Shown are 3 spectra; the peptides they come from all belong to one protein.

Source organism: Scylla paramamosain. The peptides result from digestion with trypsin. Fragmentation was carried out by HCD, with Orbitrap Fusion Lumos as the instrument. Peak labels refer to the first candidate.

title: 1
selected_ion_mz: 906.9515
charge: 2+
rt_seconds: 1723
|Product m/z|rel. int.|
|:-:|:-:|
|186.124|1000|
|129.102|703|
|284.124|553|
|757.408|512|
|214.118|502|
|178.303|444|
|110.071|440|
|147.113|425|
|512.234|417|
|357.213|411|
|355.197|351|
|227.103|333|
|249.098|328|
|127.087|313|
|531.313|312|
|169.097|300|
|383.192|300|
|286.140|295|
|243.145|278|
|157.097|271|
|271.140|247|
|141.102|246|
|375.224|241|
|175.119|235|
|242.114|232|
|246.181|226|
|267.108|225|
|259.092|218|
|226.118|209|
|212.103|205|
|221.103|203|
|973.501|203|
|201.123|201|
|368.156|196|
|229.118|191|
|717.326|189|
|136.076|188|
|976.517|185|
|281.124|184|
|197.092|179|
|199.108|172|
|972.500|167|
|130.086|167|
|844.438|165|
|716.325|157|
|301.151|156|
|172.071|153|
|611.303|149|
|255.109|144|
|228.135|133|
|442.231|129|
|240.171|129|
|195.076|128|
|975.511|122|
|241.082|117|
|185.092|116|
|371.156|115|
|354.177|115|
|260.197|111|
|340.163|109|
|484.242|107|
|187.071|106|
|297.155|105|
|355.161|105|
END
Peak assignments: y1-H2O = 129.102 | y1-NH3 = 130.086 | y1 = 147.113 | int. GGG = 172.071 | a2 = 186.124 | b2-NH3 = 197.092 | b2 = 214.118 | int. VGA = 228.135 | a3 = 243.145 | y2 = 246.181 | b3 = 271.140 | int. PEG = 284.124 | int. GVE = 286.140 | y3-H2O = 357.213 | b5-NH3 = 368.156 | int. SPEG = 371.156 | y3 = 375.224 | int. PEGV = 383.192 | int. PEGVE = 512.234 | y5 = 531.313 | int. PEGVEV = 611.303 | y7 = 757.408 | y8 = 844.438 | y10 = 972.500 | y10 isotope = 973.501
Best match: NVGGGVEEVGASPEGVEVK
Chance of being right: 99%
Next best: none in contention

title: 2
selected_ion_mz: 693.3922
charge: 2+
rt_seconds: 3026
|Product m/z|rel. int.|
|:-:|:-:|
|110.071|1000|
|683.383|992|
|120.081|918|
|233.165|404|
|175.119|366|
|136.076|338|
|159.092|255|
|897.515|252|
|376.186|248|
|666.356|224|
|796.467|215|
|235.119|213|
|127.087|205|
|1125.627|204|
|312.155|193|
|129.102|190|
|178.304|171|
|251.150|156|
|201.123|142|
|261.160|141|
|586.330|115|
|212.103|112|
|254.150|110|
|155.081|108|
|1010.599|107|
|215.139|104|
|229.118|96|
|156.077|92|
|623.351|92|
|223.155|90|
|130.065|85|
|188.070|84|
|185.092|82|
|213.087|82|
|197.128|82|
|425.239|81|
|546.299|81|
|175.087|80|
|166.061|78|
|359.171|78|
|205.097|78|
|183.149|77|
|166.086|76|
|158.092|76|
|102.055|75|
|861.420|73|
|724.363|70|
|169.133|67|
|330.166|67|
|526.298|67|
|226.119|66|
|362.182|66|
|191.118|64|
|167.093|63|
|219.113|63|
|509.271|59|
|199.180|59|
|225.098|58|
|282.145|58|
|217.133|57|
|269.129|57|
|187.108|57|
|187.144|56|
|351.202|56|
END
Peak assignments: imm(F) = 120.081 | y1-NH3 = 158.092 | y1 = 175.119 | int. PS = 185.092 | int. SV = 187.108 | int. LT-CO = 187.144 | int. LT-H2O = 197.128 | int. ID-CO = 201.123 | int. LT = 215.139 | int. ID = 229.118 | a2 = 233.165 | b2 = 261.160 | int. PPS = 282.145 | int. DLT-H2O = 312.155 | int. DLT = 330.166 | b3 = 376.186 | int. PPSVQ = 509.271 | y5 = 586.330 | y6-NH3 = 666.356 | y6 = 683.383 | y7 = 796.467 | b8 = 897.515 | y9 = 1010.599 | y10 = 1125.627
Best match: FIDLTLPPSVQR
Chance of being right: 99%
Next best: none in contention

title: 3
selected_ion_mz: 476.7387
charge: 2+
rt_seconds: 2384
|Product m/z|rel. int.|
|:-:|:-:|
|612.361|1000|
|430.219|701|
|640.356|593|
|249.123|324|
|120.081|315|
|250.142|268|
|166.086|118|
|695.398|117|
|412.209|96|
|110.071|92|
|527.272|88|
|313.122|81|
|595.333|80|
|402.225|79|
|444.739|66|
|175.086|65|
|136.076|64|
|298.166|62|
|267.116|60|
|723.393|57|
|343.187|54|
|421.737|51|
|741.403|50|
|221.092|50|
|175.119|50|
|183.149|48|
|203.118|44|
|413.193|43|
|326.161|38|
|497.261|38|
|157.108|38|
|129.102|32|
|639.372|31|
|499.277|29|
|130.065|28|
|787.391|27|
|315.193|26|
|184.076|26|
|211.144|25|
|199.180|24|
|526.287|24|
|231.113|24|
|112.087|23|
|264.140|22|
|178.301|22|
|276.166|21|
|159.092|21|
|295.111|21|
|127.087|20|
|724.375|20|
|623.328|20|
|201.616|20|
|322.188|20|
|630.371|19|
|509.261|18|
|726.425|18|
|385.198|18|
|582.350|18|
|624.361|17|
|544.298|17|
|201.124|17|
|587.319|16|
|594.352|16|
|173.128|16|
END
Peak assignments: imm(R-NH3) = 112.087 | imm(F) = 120.081 | imm(W) = 159.092 | y1 = 166.086 | int. PI-CO = 183.149 | int. PI = 211.144 | y2-CH4SO = 249.123 | b4^2 = 264.140 | y2-H2O = 295.111 | y2 = 313.122 | a2 = 315.193 | b2-NH3 = 326.161 | b2 = 343.187 | b6-H2O^2 = 385.198 | a3 = 402.225 | b3-H2O = 412.209 | b3-NH3 = 413.193 | b3 = 430.219 | parent-CH4SO^2 = 444.739 | a4 = 499.277 | b4-H2O = 509.261 | b4 = 527.272 | a5 = 612.361 | b5-NH3 = 623.328 | b5 = 640.356 | b6-CH4SO = 723.393 | b6 = 787.391
Best match: RWSPIM[Oxidation]F
Chance of being right: 98%
Next best: none in contention

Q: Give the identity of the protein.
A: Alpha-2-macroglobulin (O3P69_017494, A0AAW0TWQ8).